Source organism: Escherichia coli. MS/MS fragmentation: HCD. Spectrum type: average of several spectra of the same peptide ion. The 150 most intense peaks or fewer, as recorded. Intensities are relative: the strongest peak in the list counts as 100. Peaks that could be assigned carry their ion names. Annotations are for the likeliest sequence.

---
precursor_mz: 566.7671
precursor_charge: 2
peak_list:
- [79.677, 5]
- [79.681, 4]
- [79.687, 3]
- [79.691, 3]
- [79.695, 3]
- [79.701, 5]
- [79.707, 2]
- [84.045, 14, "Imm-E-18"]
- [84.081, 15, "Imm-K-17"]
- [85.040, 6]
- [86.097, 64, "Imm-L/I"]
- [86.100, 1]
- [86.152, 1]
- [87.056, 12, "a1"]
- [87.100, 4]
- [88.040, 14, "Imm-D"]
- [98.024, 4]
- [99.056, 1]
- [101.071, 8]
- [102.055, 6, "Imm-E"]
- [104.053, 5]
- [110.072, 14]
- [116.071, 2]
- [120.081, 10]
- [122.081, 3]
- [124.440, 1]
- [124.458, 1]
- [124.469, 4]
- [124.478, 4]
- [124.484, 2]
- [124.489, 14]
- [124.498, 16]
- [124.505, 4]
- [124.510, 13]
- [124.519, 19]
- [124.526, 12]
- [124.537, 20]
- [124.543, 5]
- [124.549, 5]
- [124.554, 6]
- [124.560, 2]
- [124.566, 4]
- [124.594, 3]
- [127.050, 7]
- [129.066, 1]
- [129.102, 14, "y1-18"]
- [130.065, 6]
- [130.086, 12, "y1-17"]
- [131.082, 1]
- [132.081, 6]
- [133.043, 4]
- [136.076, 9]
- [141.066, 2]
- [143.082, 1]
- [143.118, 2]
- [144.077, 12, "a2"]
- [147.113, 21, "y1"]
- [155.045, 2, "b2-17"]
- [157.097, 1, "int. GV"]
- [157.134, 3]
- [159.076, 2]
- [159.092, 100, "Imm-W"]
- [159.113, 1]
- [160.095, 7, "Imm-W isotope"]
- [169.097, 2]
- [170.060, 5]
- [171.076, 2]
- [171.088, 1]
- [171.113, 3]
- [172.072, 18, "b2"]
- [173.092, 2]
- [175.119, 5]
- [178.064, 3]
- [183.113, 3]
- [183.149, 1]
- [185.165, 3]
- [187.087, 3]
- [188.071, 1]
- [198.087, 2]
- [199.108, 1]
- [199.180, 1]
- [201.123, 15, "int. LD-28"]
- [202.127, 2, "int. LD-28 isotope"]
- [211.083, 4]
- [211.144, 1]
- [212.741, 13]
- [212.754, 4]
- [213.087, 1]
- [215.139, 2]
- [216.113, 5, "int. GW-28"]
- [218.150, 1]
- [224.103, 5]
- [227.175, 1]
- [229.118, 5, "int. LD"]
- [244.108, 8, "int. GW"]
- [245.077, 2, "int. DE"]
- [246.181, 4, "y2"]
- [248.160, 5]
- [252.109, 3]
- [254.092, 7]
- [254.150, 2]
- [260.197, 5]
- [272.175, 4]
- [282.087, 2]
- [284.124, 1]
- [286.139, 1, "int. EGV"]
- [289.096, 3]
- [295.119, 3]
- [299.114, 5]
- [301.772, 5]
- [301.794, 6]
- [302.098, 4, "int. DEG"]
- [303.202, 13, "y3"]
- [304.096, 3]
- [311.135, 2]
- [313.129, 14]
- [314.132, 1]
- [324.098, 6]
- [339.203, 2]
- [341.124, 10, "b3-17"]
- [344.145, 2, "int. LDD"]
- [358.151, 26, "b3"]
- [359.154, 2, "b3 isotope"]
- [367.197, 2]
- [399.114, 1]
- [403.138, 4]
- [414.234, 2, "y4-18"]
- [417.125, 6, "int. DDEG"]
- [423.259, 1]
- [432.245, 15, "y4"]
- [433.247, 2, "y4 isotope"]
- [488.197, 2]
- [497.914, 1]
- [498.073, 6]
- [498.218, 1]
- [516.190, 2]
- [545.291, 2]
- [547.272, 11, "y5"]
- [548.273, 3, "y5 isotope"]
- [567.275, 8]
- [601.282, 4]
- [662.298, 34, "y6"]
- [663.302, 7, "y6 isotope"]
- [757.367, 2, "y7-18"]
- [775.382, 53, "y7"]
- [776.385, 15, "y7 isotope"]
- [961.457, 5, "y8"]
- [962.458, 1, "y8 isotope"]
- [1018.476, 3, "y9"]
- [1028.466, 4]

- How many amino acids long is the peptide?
  10 residues in total.

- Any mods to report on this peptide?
  No modification to report.

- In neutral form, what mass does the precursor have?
  Taking the proton mass 1.00728 off the m/z and then multiplying by 2 gives 1131.520 Da.

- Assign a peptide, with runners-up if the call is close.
  * NGWLDDEGVK, probability 99%

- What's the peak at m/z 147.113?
  m/z 147.113, ion y1, the last residue (K), charge 1+.